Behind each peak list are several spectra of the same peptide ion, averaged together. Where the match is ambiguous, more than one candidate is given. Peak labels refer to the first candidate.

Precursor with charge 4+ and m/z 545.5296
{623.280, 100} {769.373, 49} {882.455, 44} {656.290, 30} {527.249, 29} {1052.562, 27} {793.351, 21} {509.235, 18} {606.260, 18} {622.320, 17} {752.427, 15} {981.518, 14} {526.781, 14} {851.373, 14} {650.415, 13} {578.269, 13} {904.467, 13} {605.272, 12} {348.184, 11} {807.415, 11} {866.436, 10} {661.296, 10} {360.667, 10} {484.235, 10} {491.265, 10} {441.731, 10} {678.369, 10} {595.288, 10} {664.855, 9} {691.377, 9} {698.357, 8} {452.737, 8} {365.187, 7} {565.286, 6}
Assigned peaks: [(527.249, "y4"), (656.290, "y5"), (769.373, "y6"), (882.455, "y7"), (441.731, "y7(2+)"), (981.518, "y8"), (491.265, "y8(2+)"), (1052.562, "y9"), (526.781, "y9(2+)"), (664.855, "y11(2+)"), (365.187, "b3"), (509.235, "b5"), (623.280, "b6"), (360.667, "b7(2+)"), (851.373, "b8"), (605.272, "b6-18"), (606.260, "b6-17"), (595.288, "a6"), (348.184, "internal YLA")]
Matches:
  VQHGSNPMYLAVLIEHENK, almost certain, 99%
Modified residues: none
Formula: C96H151N27O29S
Calculated mass: 2178.0892 Da
Intensity explained: 71%

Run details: The sample was prepared from Zea mays. The fragmentation method was CID.